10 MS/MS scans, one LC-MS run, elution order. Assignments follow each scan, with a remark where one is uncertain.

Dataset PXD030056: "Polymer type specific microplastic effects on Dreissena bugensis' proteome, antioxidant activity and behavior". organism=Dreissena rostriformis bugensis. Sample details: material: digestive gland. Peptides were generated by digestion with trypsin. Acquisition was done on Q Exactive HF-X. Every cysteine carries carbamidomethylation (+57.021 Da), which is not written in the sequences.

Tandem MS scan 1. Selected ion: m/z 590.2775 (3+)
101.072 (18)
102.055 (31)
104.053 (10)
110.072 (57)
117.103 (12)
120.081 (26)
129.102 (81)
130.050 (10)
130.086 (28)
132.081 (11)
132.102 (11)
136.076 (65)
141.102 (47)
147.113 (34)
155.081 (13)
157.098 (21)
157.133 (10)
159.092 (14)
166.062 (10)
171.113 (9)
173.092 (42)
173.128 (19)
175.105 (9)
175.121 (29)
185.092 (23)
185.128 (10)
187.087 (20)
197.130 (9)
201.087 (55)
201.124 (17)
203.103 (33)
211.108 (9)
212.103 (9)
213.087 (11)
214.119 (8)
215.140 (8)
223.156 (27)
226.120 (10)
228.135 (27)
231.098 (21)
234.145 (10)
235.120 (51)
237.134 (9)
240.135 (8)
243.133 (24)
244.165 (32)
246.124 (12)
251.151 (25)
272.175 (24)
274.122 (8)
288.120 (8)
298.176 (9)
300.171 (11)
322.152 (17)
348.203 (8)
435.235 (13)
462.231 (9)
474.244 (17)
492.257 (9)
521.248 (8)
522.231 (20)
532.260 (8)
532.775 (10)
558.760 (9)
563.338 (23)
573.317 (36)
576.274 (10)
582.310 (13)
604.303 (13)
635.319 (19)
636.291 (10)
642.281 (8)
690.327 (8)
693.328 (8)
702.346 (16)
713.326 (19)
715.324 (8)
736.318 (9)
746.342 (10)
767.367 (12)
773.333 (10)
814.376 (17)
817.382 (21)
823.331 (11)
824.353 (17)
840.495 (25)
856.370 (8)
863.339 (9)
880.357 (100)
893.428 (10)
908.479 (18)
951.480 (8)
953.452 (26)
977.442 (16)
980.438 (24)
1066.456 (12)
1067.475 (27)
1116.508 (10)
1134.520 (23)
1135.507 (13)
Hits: no reliable match

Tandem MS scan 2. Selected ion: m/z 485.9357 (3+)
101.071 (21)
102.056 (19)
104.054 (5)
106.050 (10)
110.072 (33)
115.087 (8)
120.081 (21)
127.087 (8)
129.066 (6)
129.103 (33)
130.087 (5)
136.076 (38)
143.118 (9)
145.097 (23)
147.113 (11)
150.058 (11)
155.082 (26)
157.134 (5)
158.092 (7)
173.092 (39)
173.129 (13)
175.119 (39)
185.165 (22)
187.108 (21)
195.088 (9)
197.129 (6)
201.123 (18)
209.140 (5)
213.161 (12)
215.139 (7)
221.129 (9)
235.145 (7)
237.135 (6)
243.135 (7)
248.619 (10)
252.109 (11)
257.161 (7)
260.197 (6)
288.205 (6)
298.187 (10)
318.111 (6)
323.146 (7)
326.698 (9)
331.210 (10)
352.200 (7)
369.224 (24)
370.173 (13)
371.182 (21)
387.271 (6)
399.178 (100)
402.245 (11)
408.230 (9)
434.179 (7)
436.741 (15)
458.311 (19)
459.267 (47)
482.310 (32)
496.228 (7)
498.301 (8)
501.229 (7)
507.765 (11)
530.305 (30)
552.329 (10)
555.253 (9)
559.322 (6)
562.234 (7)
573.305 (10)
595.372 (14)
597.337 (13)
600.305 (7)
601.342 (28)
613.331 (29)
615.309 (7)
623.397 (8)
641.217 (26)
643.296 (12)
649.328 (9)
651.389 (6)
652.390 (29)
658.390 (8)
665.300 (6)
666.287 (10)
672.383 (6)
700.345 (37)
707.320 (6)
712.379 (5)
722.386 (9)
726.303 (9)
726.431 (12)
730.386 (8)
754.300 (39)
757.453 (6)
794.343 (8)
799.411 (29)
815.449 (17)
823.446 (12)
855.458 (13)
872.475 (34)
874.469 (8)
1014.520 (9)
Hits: unidentified

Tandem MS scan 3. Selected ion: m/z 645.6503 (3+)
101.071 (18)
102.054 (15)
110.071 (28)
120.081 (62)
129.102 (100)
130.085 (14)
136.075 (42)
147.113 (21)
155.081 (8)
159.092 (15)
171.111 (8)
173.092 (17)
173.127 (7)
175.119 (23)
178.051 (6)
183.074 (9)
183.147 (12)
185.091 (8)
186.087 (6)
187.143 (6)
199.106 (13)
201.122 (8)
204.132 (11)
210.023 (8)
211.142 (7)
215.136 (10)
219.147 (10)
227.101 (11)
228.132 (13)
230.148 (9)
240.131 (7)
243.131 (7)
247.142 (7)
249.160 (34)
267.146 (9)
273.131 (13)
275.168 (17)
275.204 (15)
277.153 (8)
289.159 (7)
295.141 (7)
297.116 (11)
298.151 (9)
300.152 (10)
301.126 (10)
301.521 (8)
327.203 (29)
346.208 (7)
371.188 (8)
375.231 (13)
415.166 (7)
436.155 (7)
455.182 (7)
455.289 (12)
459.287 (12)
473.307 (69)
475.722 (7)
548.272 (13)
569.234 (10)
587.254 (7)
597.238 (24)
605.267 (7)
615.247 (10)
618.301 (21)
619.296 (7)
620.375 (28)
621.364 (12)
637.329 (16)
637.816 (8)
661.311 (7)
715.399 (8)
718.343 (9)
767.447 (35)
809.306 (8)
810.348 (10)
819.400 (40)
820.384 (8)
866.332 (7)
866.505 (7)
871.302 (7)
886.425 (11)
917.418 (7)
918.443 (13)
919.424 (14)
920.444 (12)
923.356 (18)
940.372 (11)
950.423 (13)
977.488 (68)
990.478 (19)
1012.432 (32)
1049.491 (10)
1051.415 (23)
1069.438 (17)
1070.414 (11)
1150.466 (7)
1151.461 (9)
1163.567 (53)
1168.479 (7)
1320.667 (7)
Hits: {"EANYHPDGGQVFFPTKK": 0.90}
Backbone bonds with an ion: 7 of 16; Order taken from the database: E1-H5, P6-Q10, P14-T15
Ion assignments: 101.07: Imm-Q | 102.05: a1 | 110.07: Imm-H | 120.08: Imm-F | 129.10: y1-18 | 130.09: y1-17 | 136.08: Imm-Y | 147.11: y1 | 173.09: a2 | 183.07: b2-18 | 275.20: y2 | 297.12: b3-18 | 327.20: PTK internal | 455.29: y4-18 | 473.31: y4 | 587.25: a5 | 597.24: b5-18 | 615.25: b5 | 620.38: y5 | 767.45: y6 | 809.31: b7-18 | 866.33: b8-18 | 866.51: y7 | 886.43: b16-17^2 | 923.36: b9-18 | 1051.42: b10-18 | 1069.44: b10 | 1151.46: b11-17 | 1168.48: b11

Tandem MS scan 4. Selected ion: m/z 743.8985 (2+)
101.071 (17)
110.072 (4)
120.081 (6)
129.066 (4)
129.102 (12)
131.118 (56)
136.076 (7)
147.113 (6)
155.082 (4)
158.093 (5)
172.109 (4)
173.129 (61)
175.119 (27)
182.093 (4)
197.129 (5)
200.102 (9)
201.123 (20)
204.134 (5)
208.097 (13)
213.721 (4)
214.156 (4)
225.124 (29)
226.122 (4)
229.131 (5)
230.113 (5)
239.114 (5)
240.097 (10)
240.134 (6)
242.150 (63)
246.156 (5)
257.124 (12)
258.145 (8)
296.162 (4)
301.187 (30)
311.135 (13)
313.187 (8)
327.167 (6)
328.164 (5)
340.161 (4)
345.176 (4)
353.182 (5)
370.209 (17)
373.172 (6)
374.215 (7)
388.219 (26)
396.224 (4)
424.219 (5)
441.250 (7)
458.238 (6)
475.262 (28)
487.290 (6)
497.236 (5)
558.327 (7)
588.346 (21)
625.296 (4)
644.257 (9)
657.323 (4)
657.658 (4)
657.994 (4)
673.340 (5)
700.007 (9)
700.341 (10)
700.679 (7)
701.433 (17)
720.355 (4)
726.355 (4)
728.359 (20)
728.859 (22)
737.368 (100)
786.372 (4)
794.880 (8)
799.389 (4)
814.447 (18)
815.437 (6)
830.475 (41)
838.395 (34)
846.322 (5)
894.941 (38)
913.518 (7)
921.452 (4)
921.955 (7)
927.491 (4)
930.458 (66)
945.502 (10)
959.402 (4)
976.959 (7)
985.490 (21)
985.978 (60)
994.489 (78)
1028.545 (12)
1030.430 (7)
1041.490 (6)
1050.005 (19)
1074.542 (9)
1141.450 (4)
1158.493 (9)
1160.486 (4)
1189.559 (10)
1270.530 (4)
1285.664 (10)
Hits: none found

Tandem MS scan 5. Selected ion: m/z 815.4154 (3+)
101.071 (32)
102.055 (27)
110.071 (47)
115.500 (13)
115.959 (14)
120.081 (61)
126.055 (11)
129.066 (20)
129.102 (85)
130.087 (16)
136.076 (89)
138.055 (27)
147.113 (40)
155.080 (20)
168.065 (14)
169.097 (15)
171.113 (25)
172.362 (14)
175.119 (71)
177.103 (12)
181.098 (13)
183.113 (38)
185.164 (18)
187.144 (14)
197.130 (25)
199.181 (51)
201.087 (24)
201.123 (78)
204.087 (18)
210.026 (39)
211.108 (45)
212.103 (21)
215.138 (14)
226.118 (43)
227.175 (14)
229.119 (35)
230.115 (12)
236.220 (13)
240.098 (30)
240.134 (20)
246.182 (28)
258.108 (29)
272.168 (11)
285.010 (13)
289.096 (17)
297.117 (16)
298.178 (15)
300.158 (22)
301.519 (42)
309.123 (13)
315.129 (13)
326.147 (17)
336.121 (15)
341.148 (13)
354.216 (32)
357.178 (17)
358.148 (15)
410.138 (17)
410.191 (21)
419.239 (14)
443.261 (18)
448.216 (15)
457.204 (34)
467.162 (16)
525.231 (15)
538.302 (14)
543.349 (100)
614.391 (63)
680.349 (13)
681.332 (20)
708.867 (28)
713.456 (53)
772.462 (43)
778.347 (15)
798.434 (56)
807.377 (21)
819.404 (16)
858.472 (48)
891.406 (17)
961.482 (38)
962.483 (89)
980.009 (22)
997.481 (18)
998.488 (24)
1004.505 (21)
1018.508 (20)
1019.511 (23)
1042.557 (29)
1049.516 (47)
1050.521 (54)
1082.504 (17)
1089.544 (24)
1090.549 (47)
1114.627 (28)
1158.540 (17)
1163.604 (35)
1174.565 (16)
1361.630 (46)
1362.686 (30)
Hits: not identified

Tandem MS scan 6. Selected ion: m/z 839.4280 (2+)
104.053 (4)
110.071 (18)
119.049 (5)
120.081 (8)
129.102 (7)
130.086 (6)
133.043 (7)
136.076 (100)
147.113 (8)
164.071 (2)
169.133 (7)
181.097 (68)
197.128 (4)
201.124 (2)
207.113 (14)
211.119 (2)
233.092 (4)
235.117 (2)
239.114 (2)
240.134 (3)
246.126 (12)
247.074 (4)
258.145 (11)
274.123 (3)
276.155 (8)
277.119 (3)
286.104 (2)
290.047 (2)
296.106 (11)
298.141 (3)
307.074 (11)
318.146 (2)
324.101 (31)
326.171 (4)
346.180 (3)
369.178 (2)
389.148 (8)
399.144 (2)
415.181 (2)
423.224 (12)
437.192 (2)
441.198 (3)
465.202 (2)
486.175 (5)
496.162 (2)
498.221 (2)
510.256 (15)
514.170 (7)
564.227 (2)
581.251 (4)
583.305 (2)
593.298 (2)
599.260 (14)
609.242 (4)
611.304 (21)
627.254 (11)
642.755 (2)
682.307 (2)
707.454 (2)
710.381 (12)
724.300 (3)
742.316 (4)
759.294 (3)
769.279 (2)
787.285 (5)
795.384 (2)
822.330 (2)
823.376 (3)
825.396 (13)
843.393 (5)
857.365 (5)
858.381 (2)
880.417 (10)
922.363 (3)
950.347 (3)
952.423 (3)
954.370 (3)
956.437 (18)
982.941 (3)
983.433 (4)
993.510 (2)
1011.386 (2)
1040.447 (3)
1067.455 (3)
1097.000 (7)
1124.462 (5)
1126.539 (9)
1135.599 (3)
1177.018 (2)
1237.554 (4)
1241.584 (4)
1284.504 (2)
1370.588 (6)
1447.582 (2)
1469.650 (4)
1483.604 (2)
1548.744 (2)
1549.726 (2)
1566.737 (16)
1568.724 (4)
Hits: {"KALKLHCEDGNHQK": 0.50}
Ion assignments: 110.07: Imm-H | 129.10: y1-18 | 130.09: y1-17 | 133.04: Imm-C(cam) | 147.11: y1 | 258.15: y2-17 | 583.31: y5 | 1124.46: y9 | 1237.55: y10 | 1549.73: y13

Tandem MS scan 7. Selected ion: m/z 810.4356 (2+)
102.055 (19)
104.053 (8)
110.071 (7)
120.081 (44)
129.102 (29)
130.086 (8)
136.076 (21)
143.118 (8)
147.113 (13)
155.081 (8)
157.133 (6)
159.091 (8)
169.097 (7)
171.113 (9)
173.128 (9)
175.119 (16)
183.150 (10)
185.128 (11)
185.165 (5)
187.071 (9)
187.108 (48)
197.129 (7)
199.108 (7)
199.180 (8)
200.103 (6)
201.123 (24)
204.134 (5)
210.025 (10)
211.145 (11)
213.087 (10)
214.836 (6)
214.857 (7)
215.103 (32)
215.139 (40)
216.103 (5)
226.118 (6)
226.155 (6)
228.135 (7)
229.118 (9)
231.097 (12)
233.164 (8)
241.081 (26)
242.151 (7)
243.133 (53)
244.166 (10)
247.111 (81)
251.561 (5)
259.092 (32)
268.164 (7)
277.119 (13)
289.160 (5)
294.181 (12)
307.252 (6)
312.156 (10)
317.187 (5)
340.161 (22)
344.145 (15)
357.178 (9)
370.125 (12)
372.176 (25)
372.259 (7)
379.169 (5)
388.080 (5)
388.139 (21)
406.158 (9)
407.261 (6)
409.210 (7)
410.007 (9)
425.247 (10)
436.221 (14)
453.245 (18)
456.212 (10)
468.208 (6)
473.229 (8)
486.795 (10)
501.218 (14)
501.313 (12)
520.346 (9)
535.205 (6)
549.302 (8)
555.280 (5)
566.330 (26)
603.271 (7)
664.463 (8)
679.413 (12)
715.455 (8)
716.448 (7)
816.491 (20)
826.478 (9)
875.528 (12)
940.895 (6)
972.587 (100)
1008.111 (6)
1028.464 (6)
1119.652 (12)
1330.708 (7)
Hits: {"IEEEFPGANILLFK": 0.99}
Backbone bonds with an ion: 9 of 13; Order taken from the database: I1-E2, G7-I10
Ion assignments: 102.06: Imm-E | 120.08: Imm-F | 129.10: y1-18 | 130.09: y1-17 | 147.11: y1 | 215.14: a2 | 226.12: PGA internal | 243.13: b2 | 294.18: y2 | 340.16: PGAN internal | 372.18: b3 | 406.16: EEF internal | 407.26: y3 | 453.25: PGANI internal | 486.80: y9^2 | 501.22: b4 | 520.35: y4 | 535.21: EEEF internal | 566.33: PGANIL internal | 875.53: y8 | 972.59: y9 | 1119.65: y10

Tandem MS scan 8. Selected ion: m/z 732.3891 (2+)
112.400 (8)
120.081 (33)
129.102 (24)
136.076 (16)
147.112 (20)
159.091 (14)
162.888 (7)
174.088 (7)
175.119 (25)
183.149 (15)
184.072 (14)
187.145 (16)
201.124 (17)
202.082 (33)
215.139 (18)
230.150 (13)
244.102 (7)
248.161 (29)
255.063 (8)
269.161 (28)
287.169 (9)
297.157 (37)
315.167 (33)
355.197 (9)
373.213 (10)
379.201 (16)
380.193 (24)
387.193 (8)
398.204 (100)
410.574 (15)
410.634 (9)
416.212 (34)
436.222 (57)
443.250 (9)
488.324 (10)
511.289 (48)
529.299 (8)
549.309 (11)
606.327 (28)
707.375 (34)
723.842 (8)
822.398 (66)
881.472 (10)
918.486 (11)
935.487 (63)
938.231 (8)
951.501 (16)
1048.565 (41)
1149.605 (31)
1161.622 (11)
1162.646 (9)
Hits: {"ISNTLLM(ox)KWWVG": 0.85}
Backbone bonds with an ion: 5 of 11; Order taken from the database: I1-S2, M7-G12
Ion assignments: 159.09: Imm-W | 174.09: SN-28 internal | 184.07: SN-18 internal | 187.15: TL-28 internal | 201.12: b2 | 202.08: SN internal | 215.14: TL internal | 287.17: a3 | 297.16: b3-18 | 315.17: b3 | 398.20: b4-18 | 416.21: b4 | 511.29: b5-18 | 529.30: b5 | 822.40: y6 | 935.49: y7 | 1048.57: y8 | 1149.61: y9

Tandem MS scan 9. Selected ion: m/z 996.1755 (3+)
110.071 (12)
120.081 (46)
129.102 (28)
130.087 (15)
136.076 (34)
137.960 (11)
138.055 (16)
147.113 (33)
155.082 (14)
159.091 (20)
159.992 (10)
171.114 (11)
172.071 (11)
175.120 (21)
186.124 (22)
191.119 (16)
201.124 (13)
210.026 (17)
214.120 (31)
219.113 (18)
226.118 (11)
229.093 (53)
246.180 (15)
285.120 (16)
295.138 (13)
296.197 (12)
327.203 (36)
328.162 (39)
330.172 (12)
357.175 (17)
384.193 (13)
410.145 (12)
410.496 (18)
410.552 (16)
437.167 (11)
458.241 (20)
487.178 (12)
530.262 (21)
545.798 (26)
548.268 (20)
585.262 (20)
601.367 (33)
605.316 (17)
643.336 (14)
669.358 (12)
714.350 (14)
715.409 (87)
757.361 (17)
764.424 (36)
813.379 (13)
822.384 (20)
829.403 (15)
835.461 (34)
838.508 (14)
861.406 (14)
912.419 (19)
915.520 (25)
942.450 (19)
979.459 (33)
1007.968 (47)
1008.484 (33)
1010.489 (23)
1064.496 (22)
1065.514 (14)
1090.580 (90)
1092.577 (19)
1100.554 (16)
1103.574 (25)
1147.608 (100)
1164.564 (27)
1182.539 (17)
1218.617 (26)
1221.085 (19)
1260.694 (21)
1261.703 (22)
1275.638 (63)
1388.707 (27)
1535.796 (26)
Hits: {"NNVQESLGSVLVDAGNELGPGTAYGNALVK": 0.90}
Backbone bonds with an ion: 11 of 29; Order taken from the database: Q4-E5, S6-E17, P20-T22, G25-L28
Ion assignments: 129.10: y1-18 | 130.09: y1-17 | 136.08: Imm-Y | 147.11: y1 | 229.09: b2 | 246.18: y2 | 328.16: b3 | 357.18: VQE internal | 545.80: y11^2 | 585.26: b5 | 601.37: y6 | 764.42: y7 | 835.46: y8 | 1010.49: b10-18 | 1090.58: y11 | 1092.58: y23-18^2 | 1147.61: y12 | 1260.69: y13 | 1261.70: y13 13C

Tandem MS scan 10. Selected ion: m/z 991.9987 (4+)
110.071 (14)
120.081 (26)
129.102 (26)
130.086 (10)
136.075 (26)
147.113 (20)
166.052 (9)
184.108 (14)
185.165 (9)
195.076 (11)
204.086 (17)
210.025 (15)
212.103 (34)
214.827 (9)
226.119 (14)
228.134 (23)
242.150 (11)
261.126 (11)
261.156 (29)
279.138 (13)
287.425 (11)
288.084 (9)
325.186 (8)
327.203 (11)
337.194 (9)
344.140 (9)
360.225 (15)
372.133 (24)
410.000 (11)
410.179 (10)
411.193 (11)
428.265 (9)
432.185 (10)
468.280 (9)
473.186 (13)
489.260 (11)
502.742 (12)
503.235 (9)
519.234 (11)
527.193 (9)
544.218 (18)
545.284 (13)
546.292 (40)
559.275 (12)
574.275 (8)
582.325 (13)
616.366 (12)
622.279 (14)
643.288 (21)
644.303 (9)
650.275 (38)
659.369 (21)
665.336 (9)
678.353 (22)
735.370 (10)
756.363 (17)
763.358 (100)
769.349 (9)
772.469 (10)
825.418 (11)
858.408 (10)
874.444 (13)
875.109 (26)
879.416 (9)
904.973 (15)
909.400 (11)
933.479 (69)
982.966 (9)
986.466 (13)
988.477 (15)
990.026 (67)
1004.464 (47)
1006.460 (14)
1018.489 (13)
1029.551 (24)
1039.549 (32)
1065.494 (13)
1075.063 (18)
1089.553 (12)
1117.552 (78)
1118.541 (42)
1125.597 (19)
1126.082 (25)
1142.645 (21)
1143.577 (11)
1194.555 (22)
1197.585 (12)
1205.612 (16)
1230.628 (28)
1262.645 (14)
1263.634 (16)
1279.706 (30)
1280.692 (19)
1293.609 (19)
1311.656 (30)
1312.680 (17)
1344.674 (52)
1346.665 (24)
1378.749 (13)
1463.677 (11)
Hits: {"YAFHMLPSGIVNPNCTAVIGNGCVVHIEQLLAEVNK": 0.90}
Backbone bonds with an ion: 11 of 35; Order taken from the database: Y1-A2, F3-H4, P7-G9, V11-L30, L31-A32
Ion assignments: 110.07: Imm-H | 120.08: Imm-F | 129.10: y1-18 | 130.09: y1-17 | 136.08: Imm-Y | 147.11: y1 | 261.16: y2 | 327.20: IVN internal | 337.19: y6^2 | 360.23: y3 | 372.13: PNC internal | 489.26: y4 | 502.74: b9^2 | 519.23: b4 | 544.22: PNCTA internal | 559.28: b10^2 | 622.28: a5 | 643.29: PNCTAV internal | 650.28: b5 | 763.36: b6 | 933.48: y34^4 | 986.47: b9-18 | 1004.46: b9 | 1089.55: a10 | 1117.55: b10